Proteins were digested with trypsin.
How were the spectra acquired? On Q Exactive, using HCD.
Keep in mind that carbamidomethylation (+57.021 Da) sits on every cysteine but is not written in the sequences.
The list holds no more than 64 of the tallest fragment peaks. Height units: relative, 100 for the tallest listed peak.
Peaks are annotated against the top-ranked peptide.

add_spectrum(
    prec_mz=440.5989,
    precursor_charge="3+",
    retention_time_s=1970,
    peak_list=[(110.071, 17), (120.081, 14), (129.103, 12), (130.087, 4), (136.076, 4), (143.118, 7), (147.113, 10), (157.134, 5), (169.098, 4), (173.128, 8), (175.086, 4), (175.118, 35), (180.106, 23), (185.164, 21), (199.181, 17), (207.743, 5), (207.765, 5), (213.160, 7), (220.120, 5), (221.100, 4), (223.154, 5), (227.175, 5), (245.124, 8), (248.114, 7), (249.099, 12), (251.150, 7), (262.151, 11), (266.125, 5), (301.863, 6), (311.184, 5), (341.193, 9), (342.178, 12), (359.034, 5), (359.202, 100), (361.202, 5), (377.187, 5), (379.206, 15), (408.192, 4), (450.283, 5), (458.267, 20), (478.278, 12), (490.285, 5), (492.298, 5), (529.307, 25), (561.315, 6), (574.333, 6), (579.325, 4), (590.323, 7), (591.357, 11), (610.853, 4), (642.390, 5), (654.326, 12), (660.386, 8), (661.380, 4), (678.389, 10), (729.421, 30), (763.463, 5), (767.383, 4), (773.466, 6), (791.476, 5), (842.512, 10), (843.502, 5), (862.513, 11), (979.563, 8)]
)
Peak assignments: 175.118 (y1), 262.151 (y2), 359.202 (y3), 180.106 (y3(2+)), 458.267 (y4), 529.307 (y5), 642.390 (y6), 729.421 (y7), 842.512 (y8), 979.563 (y9), 490.285 (y9(2+)), 610.853 (y11(2+)), 213.160 (b2), 478.278 (b4), 591.357 (b5), 678.389 (b6), 791.476 (b7), 862.513 (b8), 245.124 (y2-NH3), 341.193 (y3-H2O), 342.178 (y3-NH3), 574.333 (b5-NH3), 660.386 (b6-H2O), 773.466 (b7-H2O), 185.164 (a2), 450.283 (a4), 223.154 (internal-HI-CO), 251.150 (internal-HI), 266.125 (internal-QH), 379.206 (internal-LQH), 110.071 (immonium H)
Best candidate: VLQHISLAVPSR, 99%
Theoretical neutral mass: 1318.7721 Da
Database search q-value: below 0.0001
Stretches of unproven order: none